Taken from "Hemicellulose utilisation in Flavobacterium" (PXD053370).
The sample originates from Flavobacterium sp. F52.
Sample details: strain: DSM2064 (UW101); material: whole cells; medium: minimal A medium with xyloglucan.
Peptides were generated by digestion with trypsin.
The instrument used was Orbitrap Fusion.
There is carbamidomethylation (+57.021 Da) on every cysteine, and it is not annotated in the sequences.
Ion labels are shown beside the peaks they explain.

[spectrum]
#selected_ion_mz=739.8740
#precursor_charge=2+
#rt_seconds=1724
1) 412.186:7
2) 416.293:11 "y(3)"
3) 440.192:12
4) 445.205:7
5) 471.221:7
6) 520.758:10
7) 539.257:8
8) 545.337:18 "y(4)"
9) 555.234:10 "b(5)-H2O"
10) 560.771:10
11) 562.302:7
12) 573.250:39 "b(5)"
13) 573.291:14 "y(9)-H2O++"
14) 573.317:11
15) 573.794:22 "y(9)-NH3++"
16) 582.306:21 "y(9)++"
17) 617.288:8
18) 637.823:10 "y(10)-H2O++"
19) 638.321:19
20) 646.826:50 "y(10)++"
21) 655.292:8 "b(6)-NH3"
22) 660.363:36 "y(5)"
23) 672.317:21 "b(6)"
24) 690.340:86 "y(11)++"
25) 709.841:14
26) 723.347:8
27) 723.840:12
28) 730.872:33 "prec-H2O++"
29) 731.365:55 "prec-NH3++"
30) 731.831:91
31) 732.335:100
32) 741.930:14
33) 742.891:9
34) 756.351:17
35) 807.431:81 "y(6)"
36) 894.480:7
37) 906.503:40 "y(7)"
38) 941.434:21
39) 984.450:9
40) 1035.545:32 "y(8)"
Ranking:
  VSEQEVFDEIKR, probability 99%
Modified residues: none | Monoisotopic mass: 1477.7413 Da | Precursor error: -5.3 ppm | Bond coverage: 9 of 11 | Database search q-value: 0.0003 | Measured neutral mass: 1477.733 Da | Stretches of unproven order: I10-R12